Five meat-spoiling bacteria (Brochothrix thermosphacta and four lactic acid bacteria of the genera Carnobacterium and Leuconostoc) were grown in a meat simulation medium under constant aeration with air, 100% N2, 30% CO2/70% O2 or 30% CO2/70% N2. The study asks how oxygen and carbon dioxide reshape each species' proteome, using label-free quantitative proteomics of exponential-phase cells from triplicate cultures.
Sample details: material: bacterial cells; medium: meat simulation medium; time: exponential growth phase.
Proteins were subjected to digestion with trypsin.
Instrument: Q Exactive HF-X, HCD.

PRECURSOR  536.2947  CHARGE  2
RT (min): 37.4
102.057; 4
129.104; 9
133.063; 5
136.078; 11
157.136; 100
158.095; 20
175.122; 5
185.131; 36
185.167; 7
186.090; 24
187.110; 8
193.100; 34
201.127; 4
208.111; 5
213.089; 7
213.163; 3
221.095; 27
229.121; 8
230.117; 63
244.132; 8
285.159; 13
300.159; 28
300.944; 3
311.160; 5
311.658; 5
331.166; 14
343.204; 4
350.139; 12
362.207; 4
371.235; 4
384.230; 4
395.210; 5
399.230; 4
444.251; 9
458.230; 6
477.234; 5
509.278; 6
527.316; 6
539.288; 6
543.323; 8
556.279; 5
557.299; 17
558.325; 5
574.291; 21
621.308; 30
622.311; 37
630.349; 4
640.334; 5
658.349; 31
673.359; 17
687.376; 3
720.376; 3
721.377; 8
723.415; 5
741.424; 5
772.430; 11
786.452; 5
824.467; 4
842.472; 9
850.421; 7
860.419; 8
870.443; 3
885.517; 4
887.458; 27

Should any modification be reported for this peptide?
The answer is no.

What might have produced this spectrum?
- ALDVDKVTPN, almost certain

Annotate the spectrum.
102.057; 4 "?"
129.104; 9 "?"
133.063; 5 "y1"
136.078; 11 "?"
157.136; 100 "a2"
158.095; 20 "?"
175.122; 5 "?"
185.131; 36 "b2"
185.167; 7 "?"
186.090; 24 "?"
187.110; 8 "?"
193.100; 34 "?"
201.127; 4 "int(VT)"
208.111; 5 "?"
213.089; 7 "y2-17"
213.163; 3 "?"
221.095; 27 "?"
229.121; 8 "int(LD)"
230.117; 63 "y2"
244.132; 8 "int(DK)"
285.159; 13 "?"
300.159; 28 "b3"
300.944; 3 "?"
311.160; 5 "?"
311.658; 5 "?"
331.166; 14 "y3"
343.204; 4 "int(VDK)"
350.139; 12 "?"
362.207; 4 "b7-18^2+"
371.235; 4 "a4"
384.230; 4 "?"
395.210; 5 "?"
399.230; 4 "b4"
444.251; 9 "int(DKVT)"
458.230; 6 "int(DVDK)"
477.234; 5 "?"
509.278; 6 "?"
527.316; 6 "?"
539.288; 6 "?"
543.323; 8 "?"
556.279; 5 "?"
557.299; 17 "?"
558.325; 5 "?"
574.291; 21 "?"
621.308; 30 "?"
622.311; 37 "?"
630.349; 4 "?"
640.334; 5 "?"
658.349; 31 "?"
673.359; 17 "y6"
687.376; 3 "?"
720.376; 3 "?"
721.377; 8 "?"
723.415; 5 "b7-18"
741.424; 5 "b7"
772.430; 11 "y7"
786.452; 5 "?"
824.467; 4 "b8-18"
842.472; 9 "b8"
850.421; 7 "?"
860.419; 8 "?"
870.443; 3 "?"
885.517; 4 "?"
887.458; 27 "y8"

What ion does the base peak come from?
The signal at m/z 157.136 is annotated a2: the first 2 residues (AL), charge 1+, minus CO.

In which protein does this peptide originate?
Phosphate-binding protein (KII88_03235, A0AB35FY56, Leuconostoc gelidum), residues 224 to 233 (other genes whose proteins hold it: 1).

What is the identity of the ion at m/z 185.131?
mz=185.131; ion=b2; description=the first 2 residues (AL), charge 1+

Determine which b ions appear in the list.
b2, b3, b4, b7 and b8.